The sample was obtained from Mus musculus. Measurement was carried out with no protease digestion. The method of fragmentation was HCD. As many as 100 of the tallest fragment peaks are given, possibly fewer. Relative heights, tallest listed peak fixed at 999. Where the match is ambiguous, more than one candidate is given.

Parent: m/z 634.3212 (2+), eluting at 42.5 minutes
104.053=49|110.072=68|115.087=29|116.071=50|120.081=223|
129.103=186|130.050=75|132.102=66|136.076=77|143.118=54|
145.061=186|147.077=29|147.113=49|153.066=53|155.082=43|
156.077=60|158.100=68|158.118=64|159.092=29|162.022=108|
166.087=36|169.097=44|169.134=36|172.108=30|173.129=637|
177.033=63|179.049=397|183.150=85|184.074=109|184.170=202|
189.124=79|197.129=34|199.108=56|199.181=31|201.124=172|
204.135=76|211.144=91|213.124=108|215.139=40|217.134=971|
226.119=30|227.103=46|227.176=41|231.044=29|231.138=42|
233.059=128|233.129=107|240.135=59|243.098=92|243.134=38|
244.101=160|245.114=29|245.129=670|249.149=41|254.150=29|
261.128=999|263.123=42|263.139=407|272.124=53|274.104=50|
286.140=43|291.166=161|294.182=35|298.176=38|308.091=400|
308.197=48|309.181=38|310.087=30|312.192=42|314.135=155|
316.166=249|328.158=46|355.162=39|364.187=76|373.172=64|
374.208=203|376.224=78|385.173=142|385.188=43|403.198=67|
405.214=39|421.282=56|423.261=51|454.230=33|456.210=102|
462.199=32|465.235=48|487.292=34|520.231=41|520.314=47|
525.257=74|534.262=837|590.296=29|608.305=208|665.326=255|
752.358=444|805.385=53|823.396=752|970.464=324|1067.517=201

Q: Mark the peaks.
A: 147.11 y1, 204.14 y2, 291.17 y3, 454.23 y4, 608.31 y6, 665.33 y7, 752.36 y8, 823.40 y9, 970.46 y10, 1067.52 y11, 534.26 y11^2+, 201.12 b2, 298.18 b3, 129.10 y1-H2O, 590.30 y6-H2O, 805.39 y9-H2O, 403.20 y9-H2O^2+, 525.26 y11-H2O^2+, 173.13 a2, 316.17 internal PFA, 462.20 internal PGYSG, 120.08 Imm-F, 136.08 Imm-Y

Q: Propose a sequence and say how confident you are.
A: SLPFASGPGYSGK, probability 99%

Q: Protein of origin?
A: N-acetyltransferase family 8 member 2 (Nat8f2, Q8CHQ9), residues 217 to 229.

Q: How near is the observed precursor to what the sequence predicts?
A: m/z calculated: 634.3195. Resulting error: +2.7 ppm.